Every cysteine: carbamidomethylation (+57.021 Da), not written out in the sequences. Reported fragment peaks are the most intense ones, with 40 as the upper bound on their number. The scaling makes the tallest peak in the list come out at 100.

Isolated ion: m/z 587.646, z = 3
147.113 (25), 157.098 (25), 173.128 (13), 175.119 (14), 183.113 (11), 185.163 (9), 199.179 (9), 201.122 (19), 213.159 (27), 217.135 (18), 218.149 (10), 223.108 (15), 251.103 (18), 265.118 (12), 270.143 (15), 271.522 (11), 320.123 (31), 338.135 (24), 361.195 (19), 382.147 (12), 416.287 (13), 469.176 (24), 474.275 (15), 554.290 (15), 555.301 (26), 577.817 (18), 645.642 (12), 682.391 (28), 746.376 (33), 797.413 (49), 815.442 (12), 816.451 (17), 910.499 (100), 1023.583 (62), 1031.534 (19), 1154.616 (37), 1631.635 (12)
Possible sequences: {"GVISSYMILDHEGLVK": "secure, 99%"}
PTMs: none; Elemental formula: C79H129N19O24S; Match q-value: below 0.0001; Species: Saccharomyces cerevisiae; Stretches of unproven order: G1-V2, S4-Y6, H11-E12, G13-V15
Explained peaks: 147.113: y1, 416.287: y4, 682.391: y6, 797.413: y7, 910.499: y8, 1023.583: y9, 1154.616: y10, 577.817: y10++, 746.376: y13++, 157.098: b2, 173.128: internal-IS-CO, 183.113: internal-IS-H2O, 185.163: internal-VI-CO, 201.122: internal-IS, 213.159: internal-VI, 223.108: internal-SY-CO, 251.103: internal-SY, 320.123: internal-SSY-H2O, 338.135: internal-SSY, 469.176: internal-SSYM

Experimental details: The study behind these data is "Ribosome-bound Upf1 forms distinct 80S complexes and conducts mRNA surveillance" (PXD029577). Derived from Saccharomyces cerevisiae. Experimental condition: method: Orbitrap Fusion Lumos, C-terminal FLAG tag dataset. Enzyme used for proteolysis: trypsin.